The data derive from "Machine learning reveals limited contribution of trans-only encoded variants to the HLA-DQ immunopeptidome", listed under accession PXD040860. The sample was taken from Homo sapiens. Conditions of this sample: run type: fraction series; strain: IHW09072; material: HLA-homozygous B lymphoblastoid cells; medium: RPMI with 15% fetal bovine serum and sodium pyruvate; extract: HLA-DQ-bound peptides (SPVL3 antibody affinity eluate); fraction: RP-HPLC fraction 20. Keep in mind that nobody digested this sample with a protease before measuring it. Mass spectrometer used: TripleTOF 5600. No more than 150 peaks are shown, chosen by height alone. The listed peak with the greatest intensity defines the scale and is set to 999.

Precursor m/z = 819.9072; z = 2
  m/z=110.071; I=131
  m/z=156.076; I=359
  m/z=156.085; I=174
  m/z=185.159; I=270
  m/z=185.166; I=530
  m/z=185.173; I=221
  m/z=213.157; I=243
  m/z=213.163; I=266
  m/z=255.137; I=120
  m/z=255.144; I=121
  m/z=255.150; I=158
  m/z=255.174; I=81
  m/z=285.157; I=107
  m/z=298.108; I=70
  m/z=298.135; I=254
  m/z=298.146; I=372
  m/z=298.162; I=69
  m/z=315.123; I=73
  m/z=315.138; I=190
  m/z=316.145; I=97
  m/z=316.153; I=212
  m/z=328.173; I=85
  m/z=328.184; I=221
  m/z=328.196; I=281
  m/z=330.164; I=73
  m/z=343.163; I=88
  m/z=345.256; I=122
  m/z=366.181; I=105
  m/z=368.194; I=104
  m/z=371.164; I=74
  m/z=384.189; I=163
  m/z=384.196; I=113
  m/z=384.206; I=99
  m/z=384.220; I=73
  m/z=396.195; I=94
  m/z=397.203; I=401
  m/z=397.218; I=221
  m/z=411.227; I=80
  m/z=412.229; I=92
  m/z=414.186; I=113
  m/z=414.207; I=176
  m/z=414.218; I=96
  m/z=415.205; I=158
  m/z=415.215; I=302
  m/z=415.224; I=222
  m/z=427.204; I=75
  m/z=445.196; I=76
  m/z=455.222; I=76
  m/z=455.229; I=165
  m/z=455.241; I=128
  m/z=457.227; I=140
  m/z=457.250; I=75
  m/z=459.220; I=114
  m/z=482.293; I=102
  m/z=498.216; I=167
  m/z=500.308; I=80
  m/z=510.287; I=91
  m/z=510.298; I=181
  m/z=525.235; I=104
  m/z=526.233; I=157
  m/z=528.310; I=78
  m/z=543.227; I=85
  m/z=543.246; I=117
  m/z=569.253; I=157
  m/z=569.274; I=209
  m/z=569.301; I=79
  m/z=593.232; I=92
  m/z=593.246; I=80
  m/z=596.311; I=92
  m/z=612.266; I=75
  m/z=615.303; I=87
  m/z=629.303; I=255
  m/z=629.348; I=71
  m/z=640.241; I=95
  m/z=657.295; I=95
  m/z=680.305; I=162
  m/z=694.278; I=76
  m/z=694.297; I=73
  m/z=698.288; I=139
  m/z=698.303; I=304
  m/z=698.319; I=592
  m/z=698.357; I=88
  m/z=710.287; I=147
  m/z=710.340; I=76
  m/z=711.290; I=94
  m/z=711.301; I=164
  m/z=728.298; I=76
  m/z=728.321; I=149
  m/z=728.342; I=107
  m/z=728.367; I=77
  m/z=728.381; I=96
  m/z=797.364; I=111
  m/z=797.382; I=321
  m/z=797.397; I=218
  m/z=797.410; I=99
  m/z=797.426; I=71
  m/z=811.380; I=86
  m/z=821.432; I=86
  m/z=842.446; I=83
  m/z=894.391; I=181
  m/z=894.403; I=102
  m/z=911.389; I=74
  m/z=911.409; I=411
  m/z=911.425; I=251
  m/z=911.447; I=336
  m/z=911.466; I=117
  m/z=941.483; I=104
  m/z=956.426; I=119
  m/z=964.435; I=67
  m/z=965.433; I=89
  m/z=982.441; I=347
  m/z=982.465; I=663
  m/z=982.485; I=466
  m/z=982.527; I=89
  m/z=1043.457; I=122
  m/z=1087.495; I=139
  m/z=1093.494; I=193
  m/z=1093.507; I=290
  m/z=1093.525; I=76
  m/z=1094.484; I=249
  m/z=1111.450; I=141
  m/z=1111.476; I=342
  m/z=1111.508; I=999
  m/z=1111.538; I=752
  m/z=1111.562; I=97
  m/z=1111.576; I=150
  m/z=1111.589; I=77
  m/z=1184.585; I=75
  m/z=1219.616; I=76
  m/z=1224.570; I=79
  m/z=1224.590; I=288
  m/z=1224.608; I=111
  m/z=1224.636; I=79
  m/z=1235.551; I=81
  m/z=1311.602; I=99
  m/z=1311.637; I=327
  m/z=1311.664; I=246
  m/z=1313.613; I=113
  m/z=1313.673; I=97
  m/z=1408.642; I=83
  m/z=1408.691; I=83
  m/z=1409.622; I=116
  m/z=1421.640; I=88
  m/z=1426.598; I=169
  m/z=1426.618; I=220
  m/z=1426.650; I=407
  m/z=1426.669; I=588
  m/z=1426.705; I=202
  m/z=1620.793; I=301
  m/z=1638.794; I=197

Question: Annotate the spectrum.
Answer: y1 156.076; y2 255.144; y3 384.189; y4 455.229; y5 569.274; y6 698.303; y7 797.382; y8 911.425; y9 982.465; y10 1111.508; y11 1224.590; y12 1311.602; y13 1426.650; b2 213.157; b3 328.184; b4 415.215; b5 528.310; b7 728.381; b8 842.446; b9 941.483; b11 1184.585; y3-H2O 366.181; y6-H2O 680.305; y8-NH3 894.391; y9-H2O 964.435; y9-NH3 965.433; y10-H2O 1093.494; y10-NH3 1094.484; y13-H2O 1408.642; y13-NH3 1409.622; b4-H2O 397.203; b5-H2O 510.298; a2 185.166; a5 500.308; p-NH3++ 811.380; p 1638.794; int(ANV) 285.157; int(IDS-H2O) 298.135; int(IDS) 316.153; int(SIE) 330.164; int(NVE) 343.163; int(DSIE) 445.196; H immonium 110.071

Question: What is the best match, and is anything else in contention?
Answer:
- VIDSIEANVENAEVH (99%)

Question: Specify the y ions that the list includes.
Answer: y1, y2, y3, y4, y5, y6, y7, y8, y9, y10, y11, y12 and y13.

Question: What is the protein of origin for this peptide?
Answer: Syntaxin-7 (STX7, O15400), residues 202 to 216.

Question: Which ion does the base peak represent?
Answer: The m/z 1111.508 peak is y10, meaning the last 10 residues (EANVENAEVH), charge 1+.